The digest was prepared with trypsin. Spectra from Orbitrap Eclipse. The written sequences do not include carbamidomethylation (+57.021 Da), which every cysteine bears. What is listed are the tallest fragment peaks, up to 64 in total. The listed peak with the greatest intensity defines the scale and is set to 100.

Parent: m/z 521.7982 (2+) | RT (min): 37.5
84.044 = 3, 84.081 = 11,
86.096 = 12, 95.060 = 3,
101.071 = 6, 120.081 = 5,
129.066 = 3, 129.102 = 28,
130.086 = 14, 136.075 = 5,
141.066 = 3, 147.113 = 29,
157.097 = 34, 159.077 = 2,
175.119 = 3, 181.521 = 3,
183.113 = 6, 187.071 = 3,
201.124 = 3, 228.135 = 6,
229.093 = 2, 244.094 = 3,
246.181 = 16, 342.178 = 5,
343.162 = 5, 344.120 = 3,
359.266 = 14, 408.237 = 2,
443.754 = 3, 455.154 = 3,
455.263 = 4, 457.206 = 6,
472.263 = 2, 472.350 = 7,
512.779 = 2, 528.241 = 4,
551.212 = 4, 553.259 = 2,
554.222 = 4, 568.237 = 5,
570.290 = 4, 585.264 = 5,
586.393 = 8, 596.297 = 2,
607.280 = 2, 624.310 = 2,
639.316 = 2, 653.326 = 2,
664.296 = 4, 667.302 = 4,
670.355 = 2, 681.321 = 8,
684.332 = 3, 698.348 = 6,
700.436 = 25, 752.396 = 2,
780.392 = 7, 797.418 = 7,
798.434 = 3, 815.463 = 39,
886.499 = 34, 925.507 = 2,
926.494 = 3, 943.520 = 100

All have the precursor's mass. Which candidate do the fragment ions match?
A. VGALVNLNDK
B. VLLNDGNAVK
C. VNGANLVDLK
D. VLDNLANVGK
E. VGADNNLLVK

E fits best.

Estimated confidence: very high
Identified fragments: 147.113: y1, 246.181: y2, 359.266: y3, 472.350: y4, 586.393: y5, 700.436: y6, 815.463: y7, 408.237: y7++, 886.499: y8, 443.754: y8++, 943.520: y9, 472.263: y9++, 157.097: b2, 228.135: b3, 343.162: b4, 457.206: b5, 684.332: b7, 797.418: b8, 130.086: y1-NH3, 798.434: y7-NH3, 925.507: y9-H2O, 926.494: y9-NH3, 554.222: b6-NH3, 667.302: b7-NH3, 780.392: b8-NH3, 129.102: a2, 101.071: internal-GA-CO, 129.066: internal-GA, 159.077: internal-AD-CO, 187.071: internal-AD, 229.093: internal-NN, 244.094: internal-GAD, 342.178: internal-NNL, 344.120: internal-DNN, 455.263: internal-NNLL, 84.081: immonium K-NH3, 86.096: immonium L/I